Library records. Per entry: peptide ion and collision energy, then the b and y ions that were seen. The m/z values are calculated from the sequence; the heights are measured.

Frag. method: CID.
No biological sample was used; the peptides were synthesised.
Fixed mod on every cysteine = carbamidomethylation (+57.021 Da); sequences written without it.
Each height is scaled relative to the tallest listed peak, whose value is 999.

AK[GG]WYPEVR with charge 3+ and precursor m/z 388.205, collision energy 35
175.1190 20 y1
250.6344 969 b3^2+
274.1874 100 y2
314.1823 50 b2
332.1661 300 b4^2+
380.6925 20 b5^2+
403.2299 130 y3
425.2163 60 y6^2+
445.2138 60 b6^2+
500.2616 999 b3
663.3461 290 y5

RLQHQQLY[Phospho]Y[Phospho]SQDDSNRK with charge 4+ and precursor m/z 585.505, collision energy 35
168.7678 20 y4^3+
207.1101 10 y5^3+
209.1321 20 y3^2+
221.7944 10 b5^3+
245.4524 40 y6^3+
252.6481 420 y4^2+
264.4806 10 b6^3+
268.1586 80 b4^2+
270.1924 50 b2
288.1386 20 y7^3+
302.1752 40 b7^3+
303.2139 50 y2
310.1616 509 y5^2+
317.1493 30 y8^3+
332.1879 230 b5^2+
367.6750 150 y6^2+
383.1851 50 b8^3+
396.2172 400 b6^2+
398.2510 220 b3
417.2568 120 y3
431.7043 70 y7^2+
452.7592 210 b7^2+
464.1950 90 b9^3+
475.2203 100 y8^2+
479.1691 50 y10^3+
493.2057 160 b10^3+
504.2889 220 y4
516.8638 200 y11^3+
535.3099 779 b4
559.5500 390 y12^3+
574.2740 999 b8^2+
596.7352 400 y9^2+
602.2361 90 y13^3+
612.5765 90 b13^3+
619.3158 290 y5
641.5872 30 b14^3+
647.9225 80 y14^3+
663.3685 170 b5
679.6015 20 b15^3+
690.6086 110 y15^3+
695.7889 529 b9^2+
718.2500 270 y10^2+
728.3033 60 y16^3+
731.6352 260 b16^3+
734.3428 240 y6
739.3049 180 b10^2+
774.7920 519 y11^2+
791.4271 90 b6
803.3342 150 b11^2+
838.8213 60 y12^2+
860.8477 440 b12^2+
862.4013 60 y7
904.5112 80 b7
918.3611 280 b13^2+
949.4333 20 y8
971.3801 90 y14^2+
1147.5408 30 b8
1435.4927 10 y10

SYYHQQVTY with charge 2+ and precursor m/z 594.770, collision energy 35
182.0812 140 y1
251.1026 30 b2
283.1288 579 y2
382.1973 50 y3
414.1660 10 b3
453.7089 60 b7^2+
504.2327 819 b8^2+
510.2558 20 y4
551.2249 40 b4
638.3144 20 y5
679.2834 30 b5
775.3734 20 y6
807.3420 160 b6
906.4105 999 b7
938.4366 80 y7
1007.4581 430 b8